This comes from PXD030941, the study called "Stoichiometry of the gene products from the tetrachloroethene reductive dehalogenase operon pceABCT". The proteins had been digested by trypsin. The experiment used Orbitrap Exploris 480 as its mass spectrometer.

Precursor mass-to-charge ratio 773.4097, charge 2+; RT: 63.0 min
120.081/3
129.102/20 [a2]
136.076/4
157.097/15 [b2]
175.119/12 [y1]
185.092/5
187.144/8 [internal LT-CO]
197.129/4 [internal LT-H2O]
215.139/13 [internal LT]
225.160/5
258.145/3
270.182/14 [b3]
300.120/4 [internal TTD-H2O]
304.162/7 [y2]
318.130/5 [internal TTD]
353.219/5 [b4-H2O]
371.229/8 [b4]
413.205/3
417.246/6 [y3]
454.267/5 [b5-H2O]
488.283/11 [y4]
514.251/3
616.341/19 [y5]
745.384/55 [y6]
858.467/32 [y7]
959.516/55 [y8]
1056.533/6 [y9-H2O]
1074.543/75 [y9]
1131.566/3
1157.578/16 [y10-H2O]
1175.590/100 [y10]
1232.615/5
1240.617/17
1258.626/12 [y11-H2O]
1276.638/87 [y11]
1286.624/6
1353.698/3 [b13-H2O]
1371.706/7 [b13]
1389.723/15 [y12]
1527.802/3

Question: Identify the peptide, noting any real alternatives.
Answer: GVLTTDTIEQAIER
Confidence in the match: near certain, 99%
Competing matches: none close

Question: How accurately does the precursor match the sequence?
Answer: theoretical_mz=773.4096; error=+0.2 ppm.